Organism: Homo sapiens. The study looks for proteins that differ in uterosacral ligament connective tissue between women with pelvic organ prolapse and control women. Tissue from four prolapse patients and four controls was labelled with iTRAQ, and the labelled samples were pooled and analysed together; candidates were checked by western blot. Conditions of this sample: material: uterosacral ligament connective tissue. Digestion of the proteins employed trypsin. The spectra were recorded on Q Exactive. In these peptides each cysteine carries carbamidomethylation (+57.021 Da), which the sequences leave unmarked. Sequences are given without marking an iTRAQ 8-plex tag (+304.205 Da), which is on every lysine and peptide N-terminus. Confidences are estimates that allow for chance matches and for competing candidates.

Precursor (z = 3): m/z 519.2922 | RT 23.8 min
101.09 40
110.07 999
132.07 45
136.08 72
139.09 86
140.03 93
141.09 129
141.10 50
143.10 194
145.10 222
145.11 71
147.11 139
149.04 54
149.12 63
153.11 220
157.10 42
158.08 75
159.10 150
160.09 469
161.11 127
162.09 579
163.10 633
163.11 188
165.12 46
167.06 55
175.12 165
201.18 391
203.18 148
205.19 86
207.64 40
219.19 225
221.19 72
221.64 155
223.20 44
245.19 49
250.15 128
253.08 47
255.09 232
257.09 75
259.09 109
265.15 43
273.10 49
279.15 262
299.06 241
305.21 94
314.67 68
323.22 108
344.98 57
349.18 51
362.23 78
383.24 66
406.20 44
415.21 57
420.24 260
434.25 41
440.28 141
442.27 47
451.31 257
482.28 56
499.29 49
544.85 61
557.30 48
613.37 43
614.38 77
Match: DHASNIYK (98%)
Mods: only the fixed ones
Error: -4.4 ppm
Intensity explained: 25%
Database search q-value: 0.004
Residues whose order the peaks leave open: S4-N5
Identified fragments: 451.31: y1, 614.38: y2, 420.24: b1, 557.30: b2, 279.15: b2(2+), 314.67: b3(2+), 415.21: b5(2+), 349.18: b4-H2O(2+), 406.20: b5-H2O(2+), 110.07: immonium H, 136.08: immonium Y, 305.21: tag ion